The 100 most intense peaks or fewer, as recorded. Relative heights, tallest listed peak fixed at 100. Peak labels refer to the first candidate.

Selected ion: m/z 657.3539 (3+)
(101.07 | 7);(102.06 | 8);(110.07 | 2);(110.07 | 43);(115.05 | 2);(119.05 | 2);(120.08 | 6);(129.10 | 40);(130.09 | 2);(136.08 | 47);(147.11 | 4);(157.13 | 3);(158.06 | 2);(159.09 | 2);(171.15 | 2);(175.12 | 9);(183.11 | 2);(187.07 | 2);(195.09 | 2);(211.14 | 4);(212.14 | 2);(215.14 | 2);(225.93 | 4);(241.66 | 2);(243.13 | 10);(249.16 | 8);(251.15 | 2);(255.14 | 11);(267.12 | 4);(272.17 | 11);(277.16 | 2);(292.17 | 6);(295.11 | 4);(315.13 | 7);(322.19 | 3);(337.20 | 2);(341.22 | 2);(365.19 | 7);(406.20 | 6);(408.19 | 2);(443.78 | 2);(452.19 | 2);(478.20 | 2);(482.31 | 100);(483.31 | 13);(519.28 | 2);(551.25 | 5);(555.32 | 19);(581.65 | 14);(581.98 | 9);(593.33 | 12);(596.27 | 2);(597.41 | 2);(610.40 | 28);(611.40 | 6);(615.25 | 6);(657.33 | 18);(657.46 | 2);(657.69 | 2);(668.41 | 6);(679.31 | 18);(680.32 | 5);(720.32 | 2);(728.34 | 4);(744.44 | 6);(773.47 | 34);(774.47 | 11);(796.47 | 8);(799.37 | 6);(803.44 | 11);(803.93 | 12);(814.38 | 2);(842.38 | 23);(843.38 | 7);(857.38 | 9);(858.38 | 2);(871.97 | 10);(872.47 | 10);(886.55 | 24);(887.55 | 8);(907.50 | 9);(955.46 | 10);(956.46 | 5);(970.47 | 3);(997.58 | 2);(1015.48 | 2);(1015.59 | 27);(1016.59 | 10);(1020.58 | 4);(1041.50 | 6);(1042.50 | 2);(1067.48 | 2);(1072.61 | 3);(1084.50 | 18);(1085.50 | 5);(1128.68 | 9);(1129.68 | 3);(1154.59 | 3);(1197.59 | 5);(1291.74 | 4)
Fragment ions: 101.07 Imm-Q | 102.06 Imm-E | 110.07 Imm-H | 115.05 b(1) | 136.08 Imm-Y | 175.12 y(1) | 187.07 internal-GE | 195.09 internal-HG | 211.14 internal-PL | 215.14 internal-LE-CO | 241.66 y(4)²⁺ | 243.13 internal-LE | 249.16 internal-YL-CO | 251.15 internal-LH | 255.14 y(2)-NH3 | 272.17 y(2) | 277.16 internal-YL | 292.17 internal-YK | 315.13 internal-GEQ | 337.20 a(3) | 365.19 b(3) | 406.20 internal-YLE | 443.78 y(7)²⁺ | 452.19 internal-HGEQ | 478.20 internal-GEQY | 482.31 y(4) | 483.31 y(4) M+1 | 519.28 internal-YLEL | 551.25 b(5) | 581.65 y(14)³⁺ | 581.98 y(14)³⁺ M+1 | 610.40 y(5) | 611.40 y(5) M+1 | 679.31 b(6) | 680.32 b(6) M+1 | 773.47 y(6) | 774.47 y(6) M+1 | 803.44 y(13)²⁺ | 803.93 y(13)²⁺ M+1 | 814.38 a(7) | 842.38 b(7) | 843.38 b(7) M+1 | 871.97 y(14)²⁺ | 872.47 y(14)²⁺ M+1 | 886.55 y(7) | 887.55 y(7) M+1 | 955.46 b(8) | 956.46 b(8) M+1 | 997.58 y(8)-H2O | 1015.59 y(8) | 1016.59 y(8) M+1 | 1067.48 b(9)-NH3 | 1084.50 b(9) | 1085.50 b(9) M+1 | 1128.68 y(9) | 1129.68 y(9) M+1 | 1197.59 b(10) | 1291.74 y(10)
Peptide matches:
  [Carbamyl]-ALHGEQYLELYKPLPR: highly likely
Chemical formula: C91H140N24O25 | Matched intensity: 75% | Protein: Peroxisomal multifunctional enzyme type 2 (Hsd17b4, P51660) | Protein positions: 403-418 | Organism: Mus musculus | Precursor neutral mass: 1969.040 Da | Residues whose order the peaks leave open: G4-E5, P13-L14

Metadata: The sample analysed here came from Mus musculus. Biotinylated probe pulldowns from NIH3T3 cell lysates; on-bead reduction, alkylation and trypsin digestion; C18 stage-tip desalting; TMT6/TMT10 labelling or label-free; Orbitrap Eclipse with real-time search and Q Exactive HF. Experimental condition: strain: NIH3T3; material: cell lysate; extract: biotinylated 20(S)-hydroxycholesterol probe pulldown. Proteolysis: trypsin. Peptide fragmentation: HCD.